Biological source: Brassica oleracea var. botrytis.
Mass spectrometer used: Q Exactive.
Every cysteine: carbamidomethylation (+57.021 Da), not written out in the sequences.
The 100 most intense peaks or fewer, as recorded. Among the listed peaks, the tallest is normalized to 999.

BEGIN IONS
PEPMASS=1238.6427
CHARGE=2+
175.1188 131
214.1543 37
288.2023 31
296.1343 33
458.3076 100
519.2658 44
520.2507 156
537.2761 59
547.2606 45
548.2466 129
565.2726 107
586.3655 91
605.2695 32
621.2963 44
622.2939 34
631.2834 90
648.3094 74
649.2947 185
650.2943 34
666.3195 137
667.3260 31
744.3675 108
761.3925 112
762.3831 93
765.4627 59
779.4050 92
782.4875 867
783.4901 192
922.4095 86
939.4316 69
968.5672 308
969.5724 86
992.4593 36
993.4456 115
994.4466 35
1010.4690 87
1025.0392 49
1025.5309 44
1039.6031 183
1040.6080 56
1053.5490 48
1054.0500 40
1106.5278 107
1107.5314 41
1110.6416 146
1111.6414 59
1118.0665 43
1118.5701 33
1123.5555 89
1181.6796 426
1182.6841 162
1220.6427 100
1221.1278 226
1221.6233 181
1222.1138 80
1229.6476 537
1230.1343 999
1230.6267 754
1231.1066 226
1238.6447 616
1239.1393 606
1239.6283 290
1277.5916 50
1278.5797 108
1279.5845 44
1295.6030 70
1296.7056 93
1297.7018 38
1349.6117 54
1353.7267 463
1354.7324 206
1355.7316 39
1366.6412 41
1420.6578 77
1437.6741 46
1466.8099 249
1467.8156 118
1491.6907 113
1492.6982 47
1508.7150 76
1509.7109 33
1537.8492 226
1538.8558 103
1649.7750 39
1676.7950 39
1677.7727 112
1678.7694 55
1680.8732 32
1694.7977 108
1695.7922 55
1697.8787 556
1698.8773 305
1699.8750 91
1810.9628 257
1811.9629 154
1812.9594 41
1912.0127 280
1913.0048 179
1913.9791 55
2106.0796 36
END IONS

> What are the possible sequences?
QIEGHTICALGDAAAWPVQGLIR (secure)

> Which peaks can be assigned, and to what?
175.1188 = y1+; 288.2023 = y2+; 458.3076 = y4+; 586.3655 = y5+; 782.4875 = y7+; 968.5672 = y8+; 1039.6031 = y9+; 1110.6416 = y10+; 1181.6796 = y11+; 1296.7056 = y12+; 1353.7267 = y13+; 1466.8099 = y14+; 1537.8492 = y15+; 1697.8787 = y16+; 1810.9628 = y17+; 1912.0127 = y18+; 1025.0392 = y19++; 2106.0796 = y20+; 1053.5490 = y20++; 1118.0665 = y21++; 565.2726 = b5+; 666.3195 = b6+; 779.4050 = b7+; 939.4316 = b8+; 1010.4690 = b9+; 1123.5555 = b10+; 1295.6030 = b12+; 648.3094 = b12++; 1366.6412 = b13+; 1437.6741 = b14+; 1508.7150 = b15+; 1694.7977 = b16+; 765.4627 = y7-NH3+; 547.2606 = b5-H2O+; 548.2466 = b5-NH3+; 649.2947 = b6-NH3+; 761.3925 = b7-H2O+; 762.3831 = b7-NH3+; 922.4095 = b8-NH3+; 992.4593 = b9-H2O+; 993.4456 = b9-NH3+; 1106.5278 = b10-NH3+; 1277.5916 = b12-H2O+; 1278.5797 = b12-NH3+; 1349.6117 = b13-NH3+; 1420.6578 = b14-NH3+; 1491.6907 = b15-NH3+; 1676.7950 = b16-H2O+; 1677.7727 = b16-NH3+; 214.1543 = a2+; 537.2761 = a5+; 1230.1343 = precursor-NH3++; 1238.6447 = precursor++; 296.1343 = int. GHT; 650.2943 = b6-NH3+ isotope; 667.3260 = b6+ isotope; 783.4901 = y7+ isotope; 969.5724 = y8+ isotope; 994.4466 = b9-NH3+ isotope; 1025.5309 = y19++ isotope; 1040.6080 = y9+ isotope; 1054.0500 = y20++ isotope; 1107.5314 = b10-NH3+ isotope; 1111.6414 = y10+ isotope; 1118.5701 = y21++ isotope; 1182.6841 = y11+ isotope; 1230.6267 = precursor-NH3++ isotope; 1239.1393 = precursor++ isotope; 1239.6283 = precursor++ 2nd isotope; 1279.5845 = b12-NH3+ isotope; 1297.7018 = y12+ isotope; 1354.7324 = y13+ isotope; 1355.7316 = y13+ 2nd isotope; 1467.8156 = y14+ isotope; 1492.6982 = b15-NH3+ isotope; 1509.7109 = b15+ isotope; 1538.8558 = y15+ isotope; 1678.7694 = b16-NH3+ isotope; 1695.7922 = b16+ isotope; 1698.8773 = y16+ isotope; 1699.8750 = y16+ 2nd isotope; 1811.9629 = y17+ isotope; 1812.9594 = y17+ 2nd isotope; 1913.0048 = y18+ isotope; 1913.9791 = y18+ 2nd isotope

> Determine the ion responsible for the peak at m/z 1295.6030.
m/z 1295.6030: b12+, the first 12 residues (QIEGHTICALGD), charge 1+.

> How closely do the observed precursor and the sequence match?
Error +0.6 ppm vs. calculated m/z 1238.6419.

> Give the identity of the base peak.
For m/z 1230.1343, the assignment is precursor-NH3++: the whole peptide after loss of ammonia.

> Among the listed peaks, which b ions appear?
b5, b6, b7, b8, b9, b10, b12, b13, b14, b15 and b16.